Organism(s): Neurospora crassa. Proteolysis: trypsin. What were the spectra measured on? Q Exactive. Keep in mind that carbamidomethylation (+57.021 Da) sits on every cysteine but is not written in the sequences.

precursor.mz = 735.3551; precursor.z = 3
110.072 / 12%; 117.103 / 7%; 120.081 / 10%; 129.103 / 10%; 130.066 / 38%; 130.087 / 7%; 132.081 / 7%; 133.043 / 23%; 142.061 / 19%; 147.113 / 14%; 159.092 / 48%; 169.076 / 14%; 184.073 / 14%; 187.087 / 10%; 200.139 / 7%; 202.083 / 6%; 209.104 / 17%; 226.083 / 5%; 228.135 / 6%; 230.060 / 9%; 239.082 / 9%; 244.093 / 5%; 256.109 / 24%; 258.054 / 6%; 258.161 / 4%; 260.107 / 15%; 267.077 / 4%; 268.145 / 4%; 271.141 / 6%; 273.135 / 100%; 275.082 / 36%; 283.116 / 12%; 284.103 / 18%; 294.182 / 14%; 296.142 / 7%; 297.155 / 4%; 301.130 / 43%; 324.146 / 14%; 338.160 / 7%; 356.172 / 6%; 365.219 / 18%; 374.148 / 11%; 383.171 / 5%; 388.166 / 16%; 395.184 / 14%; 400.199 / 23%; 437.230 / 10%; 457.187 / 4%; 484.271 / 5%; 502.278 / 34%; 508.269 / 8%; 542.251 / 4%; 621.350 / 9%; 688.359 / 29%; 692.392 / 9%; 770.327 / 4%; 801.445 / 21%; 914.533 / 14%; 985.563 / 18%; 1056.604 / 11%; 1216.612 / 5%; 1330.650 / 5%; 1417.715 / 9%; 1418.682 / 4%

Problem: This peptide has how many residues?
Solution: The peptide has 18 residues.

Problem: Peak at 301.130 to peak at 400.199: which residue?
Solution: The spacing comes out at 99.069. That corresponds to valine (V), residue mass 99.068.

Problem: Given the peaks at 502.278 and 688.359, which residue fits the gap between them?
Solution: The difference is 186.081, which corresponds to tryptophan (W), residue mass 186.079.

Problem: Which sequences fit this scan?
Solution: NWVCNLSNCAALLWHAFK
ID confidence: firm

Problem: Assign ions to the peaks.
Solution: 110.072 imm. H, 120.081 imm. F, 129.103 y1-H2O, 130.087 y1-NH3, 133.043 imm. C(cam), 147.113 y1, 159.092 imm. W, 184.073 SN-H2O internal, 200.139 NL-CO internal, 202.083 SN internal, 209.104 HA internal, 228.135 NL internal, 260.107 VC internal, 273.135 a2, 275.082 CN internal, 283.116 b2-H2O, 284.103 b2-NH3, 294.182 y2, 301.130 b2, 324.146 WH internal, 356.172 HAF internal, 365.219 y3, 374.148 VCN internal, 383.171 b3-NH3, 388.166 CNL internal, 395.184 WHA internal, 400.199 b3, 437.230 LWH internal, 484.271 y4-H2O, 502.278 y4, 508.269 LWHA internal, 542.251 WHAF internal, 688.359 y5, 770.327 b6-NH3, 801.445 y6, 914.533 y7, 985.563 y8, 1056.604 y9, 1417.715 y12

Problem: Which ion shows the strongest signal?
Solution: The peak at m/z 273.135 is the ion a2, which here means the first 2 residues (NW), charge 1+, minus CO.

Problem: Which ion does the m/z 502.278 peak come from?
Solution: Ion: y4. m/z: 502.278. Corresponds to the last 4 residues (HAFK), charge 1+.

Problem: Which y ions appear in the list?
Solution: y1, y2, y3, y4, y5, y6, y7, y8, y9 and y12.